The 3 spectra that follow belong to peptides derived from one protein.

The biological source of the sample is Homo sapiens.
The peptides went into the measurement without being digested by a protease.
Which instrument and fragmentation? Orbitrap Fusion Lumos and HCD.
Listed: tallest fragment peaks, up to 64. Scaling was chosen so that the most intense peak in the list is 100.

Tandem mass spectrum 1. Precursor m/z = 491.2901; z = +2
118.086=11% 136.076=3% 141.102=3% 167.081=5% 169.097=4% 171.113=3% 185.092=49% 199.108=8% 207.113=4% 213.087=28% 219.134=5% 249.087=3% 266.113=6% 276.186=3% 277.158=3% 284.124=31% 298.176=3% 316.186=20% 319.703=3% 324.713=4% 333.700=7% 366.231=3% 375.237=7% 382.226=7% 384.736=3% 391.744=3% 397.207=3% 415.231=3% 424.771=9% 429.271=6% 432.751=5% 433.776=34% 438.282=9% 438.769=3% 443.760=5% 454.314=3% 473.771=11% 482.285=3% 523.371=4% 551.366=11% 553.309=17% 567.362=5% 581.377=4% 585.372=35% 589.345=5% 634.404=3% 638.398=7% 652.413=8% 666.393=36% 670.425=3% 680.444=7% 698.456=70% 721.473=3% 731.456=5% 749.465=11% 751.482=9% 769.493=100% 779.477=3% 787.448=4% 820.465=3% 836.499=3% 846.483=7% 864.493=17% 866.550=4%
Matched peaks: {"y1": 118.086, "y2": 219.134, "y3": 316.186, "y4": 429.271, "y5": 585.372, "y6": 698.456, "y7": 769.493, "y8": 866.550, "y8 2+": 433.776, "b2": 213.087, "b3": 284.124, "b4": 397.207, "b5": 553.309, "b5 2+": 277.158, "b6": 666.393, "b6 2+": 333.700, "b7 2+": 382.226, "b8": 864.493, "b8 2+": 432.751, "y3-H2O": 298.176, "y5-H2O": 567.362, "y6-H2O": 680.444, "y7-H2O": 751.482, "y8-H2O 2+": 424.771, "b3-H2O": 266.113, "b8-H2O": 846.483, "a2": 185.092, "a6": 638.398, "a8": 836.499, "precursor-H2O 2+": 482.285, "int. PA-CO": 141.102, "int. PA": 169.097, "int. PT-CO": 171.113, "int. PT": 199.108, "int. PALR": 438.282, "int. ALRL": 454.314, "int. PALRL": 551.366}
First choice: DPALRLPTV
Match confidence: 99%

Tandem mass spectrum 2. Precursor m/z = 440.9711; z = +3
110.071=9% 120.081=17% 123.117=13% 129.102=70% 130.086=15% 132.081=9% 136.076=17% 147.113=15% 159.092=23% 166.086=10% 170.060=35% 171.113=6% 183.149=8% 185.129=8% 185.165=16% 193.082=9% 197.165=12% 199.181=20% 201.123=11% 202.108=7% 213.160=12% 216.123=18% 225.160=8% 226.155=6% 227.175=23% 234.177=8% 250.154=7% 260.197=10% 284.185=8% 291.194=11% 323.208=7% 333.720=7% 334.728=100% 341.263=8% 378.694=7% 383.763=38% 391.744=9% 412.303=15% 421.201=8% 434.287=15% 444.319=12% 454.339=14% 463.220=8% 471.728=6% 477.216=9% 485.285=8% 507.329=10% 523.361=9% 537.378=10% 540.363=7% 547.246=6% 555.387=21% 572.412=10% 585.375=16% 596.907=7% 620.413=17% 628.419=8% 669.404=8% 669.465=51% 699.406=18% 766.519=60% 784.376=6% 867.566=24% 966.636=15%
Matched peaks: {"y1": 147.113, "y2": 260.197, "y4": 444.319, "y5": 572.412, "y6": 669.465, "y7": 766.519, "y7 2+": 383.763, "y8": 867.566, "y8 2+": 434.287, "y9": 966.636, "y10 2+": 540.363, "y11 2+": 596.907, "b4": 454.339, "b5": 555.387, "y1-H2O": 129.102, "y1-NH3": 130.086, "b2-NH3": 225.160, "b5-H2O": 537.378, "int. PPK": 323.208, "int. PPKAL": 507.329, "int. PKALL": 523.361, "int. PPKALL": 620.413}
First choice: KLLVTPPKALLK
Match confidence: 99%

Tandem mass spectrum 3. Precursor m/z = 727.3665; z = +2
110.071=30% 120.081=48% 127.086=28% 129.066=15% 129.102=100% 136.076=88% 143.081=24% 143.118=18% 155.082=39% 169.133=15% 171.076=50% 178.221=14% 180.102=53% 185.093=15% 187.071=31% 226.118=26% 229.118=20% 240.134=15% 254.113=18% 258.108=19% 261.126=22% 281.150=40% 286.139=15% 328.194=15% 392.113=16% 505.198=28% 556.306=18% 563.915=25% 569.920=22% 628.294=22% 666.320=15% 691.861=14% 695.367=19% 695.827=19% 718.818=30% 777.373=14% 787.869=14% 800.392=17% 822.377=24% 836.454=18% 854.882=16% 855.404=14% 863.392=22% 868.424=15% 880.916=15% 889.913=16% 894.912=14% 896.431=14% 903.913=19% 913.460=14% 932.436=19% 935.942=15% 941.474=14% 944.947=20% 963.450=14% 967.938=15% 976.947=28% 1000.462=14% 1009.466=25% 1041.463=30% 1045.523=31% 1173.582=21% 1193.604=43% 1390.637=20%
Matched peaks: {"y2": 281.150, "y7": 836.454, "y10": 1193.604, "b2": 261.126, "b4": 505.198, "b8": 932.436, "b9": 1045.523, "b10": 1173.582, "precursor-CH4SO 2+": 695.367, "int. M[Oxidation]DE": 392.113, "imm(Y)": 136.076}
First choice: IM[Oxidation]DEIKEGIQYV
Match confidence: 99%

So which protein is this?
Alanine--glyoxylate aminotransferase (AGXT, P21549).

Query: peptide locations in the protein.
KLLVTPPKALLK (5-16), IMDEIKEGIQYV (56-67), DPALRLPTV (313-321).

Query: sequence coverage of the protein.
33 of the 392 residues, or 8%.